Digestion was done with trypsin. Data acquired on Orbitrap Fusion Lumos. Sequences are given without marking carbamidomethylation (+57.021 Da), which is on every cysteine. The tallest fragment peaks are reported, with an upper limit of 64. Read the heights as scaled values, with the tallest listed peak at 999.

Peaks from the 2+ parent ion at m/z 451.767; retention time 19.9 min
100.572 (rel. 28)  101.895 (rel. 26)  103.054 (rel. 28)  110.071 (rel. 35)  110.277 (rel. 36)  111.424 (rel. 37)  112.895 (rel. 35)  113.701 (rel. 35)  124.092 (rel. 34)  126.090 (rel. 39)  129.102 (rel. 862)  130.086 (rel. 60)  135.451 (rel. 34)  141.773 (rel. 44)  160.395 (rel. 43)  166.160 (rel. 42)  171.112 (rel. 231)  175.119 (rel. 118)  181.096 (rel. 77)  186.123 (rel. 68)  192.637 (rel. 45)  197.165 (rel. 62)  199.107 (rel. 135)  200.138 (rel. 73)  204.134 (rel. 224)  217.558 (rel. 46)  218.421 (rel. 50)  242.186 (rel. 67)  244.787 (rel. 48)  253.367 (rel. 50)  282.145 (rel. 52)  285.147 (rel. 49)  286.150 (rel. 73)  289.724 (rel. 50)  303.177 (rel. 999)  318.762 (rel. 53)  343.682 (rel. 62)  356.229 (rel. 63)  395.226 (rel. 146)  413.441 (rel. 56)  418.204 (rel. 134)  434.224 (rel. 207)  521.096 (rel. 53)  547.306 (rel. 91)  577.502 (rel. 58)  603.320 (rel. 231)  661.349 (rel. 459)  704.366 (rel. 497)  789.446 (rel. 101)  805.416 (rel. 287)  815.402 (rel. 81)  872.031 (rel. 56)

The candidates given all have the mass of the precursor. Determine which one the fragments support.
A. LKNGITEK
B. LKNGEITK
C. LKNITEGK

C, sequence LKNITEGK.

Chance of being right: 98%
Fragment matches:
ion	m/z
y1-18	129.102
y1-17	130.086
y2-18	186.123
y2	204.134
b2	242.186
b3	356.229
y7(2+)	395.226
y4	434.224
y5	547.306
y6	661.349
y7	789.446